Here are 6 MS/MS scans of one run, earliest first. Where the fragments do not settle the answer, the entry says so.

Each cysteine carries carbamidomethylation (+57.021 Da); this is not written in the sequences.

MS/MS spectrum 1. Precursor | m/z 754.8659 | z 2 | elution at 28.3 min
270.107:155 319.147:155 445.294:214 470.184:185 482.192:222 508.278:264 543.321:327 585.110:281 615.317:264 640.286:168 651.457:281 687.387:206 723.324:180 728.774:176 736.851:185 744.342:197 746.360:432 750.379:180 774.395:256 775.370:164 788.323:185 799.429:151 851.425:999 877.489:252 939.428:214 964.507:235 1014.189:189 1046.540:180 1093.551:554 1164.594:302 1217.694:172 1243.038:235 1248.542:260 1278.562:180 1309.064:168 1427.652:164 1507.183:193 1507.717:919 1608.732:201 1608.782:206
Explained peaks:
  508.278 y4
  750.379 y6
  851.425 y7
  964.507 y8
  1093.551 y9
  1164.594 y10
  640.286 b7-18
Leading candidate: GEGTAELTNQM(ox)ITK (fairly confident, 90%)
Elemental formula: C61H105N17O25S | Explained intensity: 26% | Backbone bonds with an ion: 6 of 13 | Neutral mass: 1507.717 Da | Stretches of unproven order: G1-T4, N9-Q10, M11-K14

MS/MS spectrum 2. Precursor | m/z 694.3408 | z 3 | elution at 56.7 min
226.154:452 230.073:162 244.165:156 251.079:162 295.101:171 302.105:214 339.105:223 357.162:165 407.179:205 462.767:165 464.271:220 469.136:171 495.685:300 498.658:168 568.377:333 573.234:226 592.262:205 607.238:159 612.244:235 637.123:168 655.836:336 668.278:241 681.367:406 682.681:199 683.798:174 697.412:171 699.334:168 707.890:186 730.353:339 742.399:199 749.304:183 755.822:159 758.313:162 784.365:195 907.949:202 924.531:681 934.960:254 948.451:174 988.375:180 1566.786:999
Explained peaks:
  244.165 y2
  568.377 y5
  924.531 y9
  462.767 y9^2
  1566.786 y14
  226.154 y2-18
Leading candidate: VDWNAWM(ox)HTPGMAPVKPK (tentative, 60%)
Neutral mass: 2080.001 Da

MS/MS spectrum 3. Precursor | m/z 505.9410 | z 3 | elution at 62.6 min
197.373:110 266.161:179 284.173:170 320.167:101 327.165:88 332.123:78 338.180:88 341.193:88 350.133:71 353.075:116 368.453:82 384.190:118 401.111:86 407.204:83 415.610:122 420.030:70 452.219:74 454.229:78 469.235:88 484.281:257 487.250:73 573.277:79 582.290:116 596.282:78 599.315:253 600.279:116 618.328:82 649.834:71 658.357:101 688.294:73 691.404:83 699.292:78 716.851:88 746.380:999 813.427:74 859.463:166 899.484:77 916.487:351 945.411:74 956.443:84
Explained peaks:
  284.173 y2
  484.281 y4
  599.315 y5
  746.380 y6
  859.463 y7
  916.487 y8
  658.357 y12^2
  266.161 y2-18
  582.290 y5-17
  649.834 y12-17^2
  899.484 b9-18
  332.123 int FDS-18
  338.180 int SLH
  350.133 int FDS
Leading candidate: ISTLNAGIFDSLHK (confident, 99%)
Elemental formula: C68H110N18O21 | Explained intensity: 57% | Backbone bonds with an ion: 7 of 13 | From protein: Carboxypeptidase N subunit 2 (zgc:153913, A0A8C1N4E3) | Residues: 134-147 | Neutral mass: 1514.801 Da | Stretches of unproven order: I1-S2, T3-A6, S11-L12, H13-K14

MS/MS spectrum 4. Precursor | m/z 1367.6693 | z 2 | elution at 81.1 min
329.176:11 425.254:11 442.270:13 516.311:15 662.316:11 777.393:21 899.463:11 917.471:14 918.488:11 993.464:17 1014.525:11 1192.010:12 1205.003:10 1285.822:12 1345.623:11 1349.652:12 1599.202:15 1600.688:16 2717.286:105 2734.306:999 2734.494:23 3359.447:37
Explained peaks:
  777.393 y7
  993.464 y9
  329.176 b4
  442.270 b5
  917.471 b9
  1014.525 b10
  899.463 b9-18
  2734.306 precursor
Leading candidate: AASVLFVDNPVGTGYSYTDTEDALTK (tentative, 60%)
Neutral mass: 2733.324 Da

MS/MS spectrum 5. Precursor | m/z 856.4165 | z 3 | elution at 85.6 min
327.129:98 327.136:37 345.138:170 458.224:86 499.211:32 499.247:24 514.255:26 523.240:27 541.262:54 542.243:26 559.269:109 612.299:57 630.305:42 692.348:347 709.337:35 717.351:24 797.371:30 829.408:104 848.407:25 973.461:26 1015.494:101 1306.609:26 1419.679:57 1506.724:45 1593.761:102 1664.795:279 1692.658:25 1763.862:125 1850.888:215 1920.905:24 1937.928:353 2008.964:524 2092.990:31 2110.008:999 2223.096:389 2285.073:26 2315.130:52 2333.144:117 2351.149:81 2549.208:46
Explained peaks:
  692.348 y5
  829.408 y6
  1015.494 y7
  1306.609 y9
  1419.679 y10
  1506.724 y11
  1593.761 y12
  1664.795 y13
  1763.862 y14
  1850.888 y15
  1937.928 y16
  2008.964 y17
  2110.008 y18
  2223.096 y19
  2351.149 y20
  345.138 b3
  458.224 b4
  559.269 b5
  630.305 b6
  1920.905 y16-17
  2092.990 y18-17
  2333.144 y20-18
  327.129 b3-18
  541.262 b5-18
  542.243 b5-17
  612.299 b6-18
Leading candidate: DTQITASSVASSLYQWHPWYAR (confident, 99%)
Elemental formula: C117H167N31O35 | Explained intensity: 91% | Backbone bonds with an ion: 15 of 21 | Neutral mass: 2566.228 Da | Stretches of unproven order: D1-T2, Y14-Q15, P18-R22

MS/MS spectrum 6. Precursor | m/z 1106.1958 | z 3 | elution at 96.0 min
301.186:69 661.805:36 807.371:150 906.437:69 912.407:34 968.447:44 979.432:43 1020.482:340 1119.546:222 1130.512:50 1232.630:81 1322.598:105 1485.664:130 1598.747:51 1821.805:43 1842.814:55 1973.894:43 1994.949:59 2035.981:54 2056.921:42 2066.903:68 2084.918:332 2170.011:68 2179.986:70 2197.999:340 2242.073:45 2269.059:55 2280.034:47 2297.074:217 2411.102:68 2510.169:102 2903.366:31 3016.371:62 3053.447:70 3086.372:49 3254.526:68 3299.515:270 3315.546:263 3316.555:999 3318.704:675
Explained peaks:
  301.186 y3
  807.371 y7
  906.437 y8
  1020.482 y9
  1119.546 y10
  1232.630 y11
  1994.949 y17
  1322.598 b11
  661.805 b11^2
  1485.664 b12
  1598.747 b13
  1842.814 b15
  2084.918 b17
  2197.999 b18
  2297.074 b19
  2411.102 b20
  2510.169 b21
  3016.371 b25
  2066.903 b17-18
  2179.986 b18-18
  2280.034 b19-17
  2056.921 a17
  2170.011 a18
  2269.059 a19
  3316.555 precursor
Leading candidate: FDPHFTSTELFYIDENQIVNVDM(ox)MLGPK (tentative, 50%); else FDPHFTSTELFYIDENQIVNVDMM(ox)LGPK (tentative, 40%)
The doubt is over which residue is modified.
Neutral mass: 3315.566 Da

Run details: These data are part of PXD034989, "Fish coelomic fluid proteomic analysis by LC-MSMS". Enzyme used for proteolysis: trypsin. Spectra from timsTOF Pro.